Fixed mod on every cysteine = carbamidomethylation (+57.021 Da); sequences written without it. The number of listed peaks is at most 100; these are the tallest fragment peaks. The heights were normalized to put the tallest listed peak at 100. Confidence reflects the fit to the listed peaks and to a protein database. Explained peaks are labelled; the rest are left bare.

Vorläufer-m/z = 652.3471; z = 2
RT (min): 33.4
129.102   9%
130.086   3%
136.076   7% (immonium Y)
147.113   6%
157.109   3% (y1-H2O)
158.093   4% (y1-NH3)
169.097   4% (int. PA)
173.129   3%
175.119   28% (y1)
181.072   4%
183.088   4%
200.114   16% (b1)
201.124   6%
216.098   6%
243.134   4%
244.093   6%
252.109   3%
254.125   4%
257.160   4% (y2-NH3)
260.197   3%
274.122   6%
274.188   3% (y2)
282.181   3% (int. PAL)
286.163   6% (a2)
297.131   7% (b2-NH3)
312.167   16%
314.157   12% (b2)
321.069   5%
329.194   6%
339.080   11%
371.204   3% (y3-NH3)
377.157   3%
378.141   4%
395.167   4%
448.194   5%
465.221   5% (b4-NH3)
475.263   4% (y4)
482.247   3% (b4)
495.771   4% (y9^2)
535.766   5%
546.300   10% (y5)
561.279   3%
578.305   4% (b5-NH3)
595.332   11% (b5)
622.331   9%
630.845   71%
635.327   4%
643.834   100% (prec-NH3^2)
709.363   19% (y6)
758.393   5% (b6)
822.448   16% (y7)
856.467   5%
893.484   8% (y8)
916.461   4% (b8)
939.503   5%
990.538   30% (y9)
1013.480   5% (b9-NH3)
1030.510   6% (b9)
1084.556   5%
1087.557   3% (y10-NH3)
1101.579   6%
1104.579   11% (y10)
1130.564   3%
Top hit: [+43.0058]-RNPALYASNVR
Confidence: 99%
Chemical formula: C55H90N20O17 | Calculated mass: 1302.6793 Da | Share of listed intensity explained: 60% | Bond coverage: 10 of 10 | Residues whose order the peaks leave open: none

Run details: Source species: Homo sapiens. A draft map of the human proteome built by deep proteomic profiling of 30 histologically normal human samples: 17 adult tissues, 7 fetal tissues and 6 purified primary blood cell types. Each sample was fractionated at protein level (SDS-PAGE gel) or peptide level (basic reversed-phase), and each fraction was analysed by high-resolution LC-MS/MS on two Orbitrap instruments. Recorded for this sample: clinical group: histologically normal; time: adult; material: CD4+ T cells; extract: basic reversed-phase peptide fractionation; method: basic reversed-phase fractionation, LTQ Orbitrap Elite; fraction: 15. Protease: trypsin. Peptide fragmentation: HCD.